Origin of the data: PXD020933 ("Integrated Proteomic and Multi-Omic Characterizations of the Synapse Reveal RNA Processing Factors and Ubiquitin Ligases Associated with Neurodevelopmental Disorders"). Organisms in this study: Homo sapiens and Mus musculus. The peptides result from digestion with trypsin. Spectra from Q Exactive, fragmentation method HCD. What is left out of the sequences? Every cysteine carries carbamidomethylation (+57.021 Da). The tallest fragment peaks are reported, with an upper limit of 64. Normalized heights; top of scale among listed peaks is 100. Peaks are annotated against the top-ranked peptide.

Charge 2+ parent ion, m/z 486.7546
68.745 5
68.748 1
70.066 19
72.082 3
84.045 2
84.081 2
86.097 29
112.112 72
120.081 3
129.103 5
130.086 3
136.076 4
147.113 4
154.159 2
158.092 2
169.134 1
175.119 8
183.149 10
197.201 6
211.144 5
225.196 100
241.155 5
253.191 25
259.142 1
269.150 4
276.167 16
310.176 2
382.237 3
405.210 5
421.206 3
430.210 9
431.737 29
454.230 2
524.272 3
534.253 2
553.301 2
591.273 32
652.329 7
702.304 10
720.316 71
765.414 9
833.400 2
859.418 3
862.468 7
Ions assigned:
- 175.119: y1 +R
- 276.167: y2 +T
- 405.210: y3 +E
- 534.253: y4 +E
- 591.273: y5 +G
- 720.316: y6 +E
- 833.400: y7 +L
- 253.191: b2 +[Delta:H(2)C(2)]-LL
- 382.237: b3 +E
- 158.092: y1-NH3
- 259.142: y2-NH3
- 702.304: y6-H2O
- 112.112: a1
- 225.196: a2
- 84.045: imm(E-H2O)
- 86.097: imm(L/I)
Hits:
1. [Delta:H(2)C(2)]-LLEGEETR [0.75]